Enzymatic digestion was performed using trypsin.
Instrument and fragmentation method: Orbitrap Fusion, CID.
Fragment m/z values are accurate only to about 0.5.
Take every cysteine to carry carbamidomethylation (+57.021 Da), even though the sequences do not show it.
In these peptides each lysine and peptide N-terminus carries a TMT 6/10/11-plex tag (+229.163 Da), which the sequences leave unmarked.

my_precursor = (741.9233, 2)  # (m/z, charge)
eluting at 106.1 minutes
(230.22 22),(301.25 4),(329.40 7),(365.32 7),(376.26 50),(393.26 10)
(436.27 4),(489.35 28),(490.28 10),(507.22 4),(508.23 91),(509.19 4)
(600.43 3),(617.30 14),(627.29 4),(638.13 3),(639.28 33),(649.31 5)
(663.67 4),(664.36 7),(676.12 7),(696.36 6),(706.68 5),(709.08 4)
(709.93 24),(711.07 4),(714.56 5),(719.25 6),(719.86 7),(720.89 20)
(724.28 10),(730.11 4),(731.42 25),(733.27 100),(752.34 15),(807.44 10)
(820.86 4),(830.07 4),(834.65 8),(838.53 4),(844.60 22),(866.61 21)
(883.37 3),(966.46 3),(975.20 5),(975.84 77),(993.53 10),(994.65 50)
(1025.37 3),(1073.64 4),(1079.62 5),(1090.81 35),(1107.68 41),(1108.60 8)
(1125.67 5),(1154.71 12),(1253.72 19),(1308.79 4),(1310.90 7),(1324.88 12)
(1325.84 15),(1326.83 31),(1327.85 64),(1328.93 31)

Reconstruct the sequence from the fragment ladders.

Since the precursor at m/z 741.9233 has charge 2+, its neutral mass is 1481.832 Da.

y ions: C-terminus first, starting mass water plus a proton (19.018):
y1 376.26: +357.24 = K(+229.16)
y2 489.35: +113.09 = L/I
y3 617.30: +127.95 = Q
y4 731.42: +114.12 = N
y5 844.60: +113.18 = L/I
y6 975.84: +131.24 = M
y7 1090.81: +114.97 = D
The gap from the last y ion to the whole peptide (MH+) is 392.03, which corresponds to Y with the terminal +229.16

From a start of one proton (1.007), the b ions read from the N-terminal end:
b1 393.26: +392.25 = Y with the terminal +229.16
b2 508.23: +114.97 = D
b3 639.28: +131.05 = M
b4 752.34: +113.06 = L/I
b5 866.61: +114.27 = N
b6 994.65: +128.04 = Q
b7 1107.68: +113.03 = L/I
Final b -> MH+ less water: 357.15 = K(+229.16)

Result: YDMLNQIK, 1481.832 Da (calculated). Caveat: nothing in these steps tells L from I.

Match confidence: 0.99
What each peak is: 376.26 is y1, 489.35 is y2, 617.30 is y3, 731.42 is y4, 844.60 is y5, 975.84 is y6, 1090.81 is y7, 393.26 is b1, 508.23 is b2, 639.28 is b3, 752.34 is b4, 866.61 is b5, 994.65 is b6, 1107.68 is b7, 600.43 is y3-NH3, 714.56 is y4-NH3, 1073.64 is y7-NH3, 365.32 is a1, 966.46 is a6, 1079.62 is a7, 733.27 is prec-H2O++, 509.19 is b2 isotope, 1108.60 is b7 isotope